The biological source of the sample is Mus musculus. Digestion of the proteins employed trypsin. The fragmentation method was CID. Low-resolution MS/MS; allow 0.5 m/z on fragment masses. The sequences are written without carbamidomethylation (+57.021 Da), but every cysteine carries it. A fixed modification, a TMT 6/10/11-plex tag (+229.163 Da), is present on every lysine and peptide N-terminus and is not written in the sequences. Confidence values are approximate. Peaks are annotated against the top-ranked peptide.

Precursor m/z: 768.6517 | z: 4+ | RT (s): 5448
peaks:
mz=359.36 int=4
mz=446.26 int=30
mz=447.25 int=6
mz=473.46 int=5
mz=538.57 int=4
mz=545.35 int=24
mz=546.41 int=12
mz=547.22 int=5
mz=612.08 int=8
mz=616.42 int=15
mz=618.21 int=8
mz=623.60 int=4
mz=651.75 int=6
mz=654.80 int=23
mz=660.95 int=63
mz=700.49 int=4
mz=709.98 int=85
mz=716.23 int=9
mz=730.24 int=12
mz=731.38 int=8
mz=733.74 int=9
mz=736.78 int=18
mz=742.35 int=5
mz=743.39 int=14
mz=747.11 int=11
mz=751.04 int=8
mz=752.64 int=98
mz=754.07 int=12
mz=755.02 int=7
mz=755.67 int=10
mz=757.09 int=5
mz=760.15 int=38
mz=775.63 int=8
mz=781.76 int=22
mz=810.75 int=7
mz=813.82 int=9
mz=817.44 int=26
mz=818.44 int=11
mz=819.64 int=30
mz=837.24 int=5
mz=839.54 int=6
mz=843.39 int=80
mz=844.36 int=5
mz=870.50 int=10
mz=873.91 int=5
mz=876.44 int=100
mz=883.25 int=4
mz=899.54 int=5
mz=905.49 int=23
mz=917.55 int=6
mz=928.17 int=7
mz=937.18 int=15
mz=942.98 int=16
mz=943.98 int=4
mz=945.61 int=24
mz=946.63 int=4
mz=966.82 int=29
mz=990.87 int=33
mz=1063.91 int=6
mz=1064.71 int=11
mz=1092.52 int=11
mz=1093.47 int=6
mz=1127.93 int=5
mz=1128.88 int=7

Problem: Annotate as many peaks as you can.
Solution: 359.36 is y3 | 446.26 is y4 | 545.35 is y5 | 616.42 is y6 | 817.44 is y8 | 945.61 is y9 | 1092.52 is y10 | 839.54 is b12++ | 990.87 is b15++ | 660.95 is b15+++ | 709.98 is b16+++ | 752.64 is b17+++ | 819.64 is b19+++ | 843.39 is b20+++ | 876.44 is b21+++ | 942.98 is b23+++ | 966.82 is b24+++ | 873.91 is b13-H2O++ | 917.55 is b14-H2O++ | 447.25 is y4 iso1 | 818.44 is y8 iso1 | 946.63 is y9 iso1 | 1093.47 is y10 iso1

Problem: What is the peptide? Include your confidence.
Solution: REDRPVSFYQLGSSQFQSNAVSLAR
Reliability: very high, 99%
Also possible: none in contention

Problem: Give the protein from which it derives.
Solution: Arf-GAP with SH3 domain, ANK repeat and PH domain-containing protein 2 (Asap2, Q7SIG6), residues 719 to 743.

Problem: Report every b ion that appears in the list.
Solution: b12, b15, b16, b17, b19, b20, b21, b23 and b24.

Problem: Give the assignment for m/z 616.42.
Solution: The signal at m/z 616.42 corresponds to y6, namely the last 6 residues (AVSLAR), charge 1+.